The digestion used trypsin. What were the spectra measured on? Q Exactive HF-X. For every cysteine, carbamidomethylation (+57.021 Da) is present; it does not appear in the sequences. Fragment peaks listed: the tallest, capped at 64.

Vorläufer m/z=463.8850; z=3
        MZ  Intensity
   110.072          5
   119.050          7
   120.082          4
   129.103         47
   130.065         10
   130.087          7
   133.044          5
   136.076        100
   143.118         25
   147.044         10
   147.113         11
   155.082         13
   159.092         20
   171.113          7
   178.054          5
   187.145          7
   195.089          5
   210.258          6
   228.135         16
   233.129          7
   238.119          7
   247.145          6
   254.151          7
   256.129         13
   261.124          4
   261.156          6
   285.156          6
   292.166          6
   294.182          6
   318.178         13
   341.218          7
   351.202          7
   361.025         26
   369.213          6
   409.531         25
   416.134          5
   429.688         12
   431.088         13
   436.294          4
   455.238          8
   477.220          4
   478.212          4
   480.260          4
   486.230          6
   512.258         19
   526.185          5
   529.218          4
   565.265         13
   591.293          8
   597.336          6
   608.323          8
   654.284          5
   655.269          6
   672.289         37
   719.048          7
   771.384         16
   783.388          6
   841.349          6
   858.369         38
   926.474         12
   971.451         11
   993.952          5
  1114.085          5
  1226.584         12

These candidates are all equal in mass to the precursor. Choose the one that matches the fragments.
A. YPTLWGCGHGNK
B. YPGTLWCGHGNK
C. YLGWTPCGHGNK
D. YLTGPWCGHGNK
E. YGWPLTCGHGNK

Answer: B (YPGTLWCGHGNK).

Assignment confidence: high, 99%
Peak identities: y1 (147.113), y2 (261.156), y3 (318.178), y4 (455.238), y5 (512.258), y6 (672.289), y7 (858.369), y7²⁺ (429.688), y8 (971.451), y8²⁺ (486.230), y10²⁺ (565.265), y11 (1226.584), y11³⁺ (409.531), b2 (261.124), y1-H2O (129.103), y1-NH3 (130.087), y6-NH3 (655.269), y7-NH3 (841.349), a2 (233.129), int. PG (155.082), int. GH (195.089), int. PGT-H2O (238.119), int. PGT (256.129), int. PGTL (369.213), immonium H (110.072), immonium C(cam) (133.044), immonium Y (136.076), immonium W (159.092)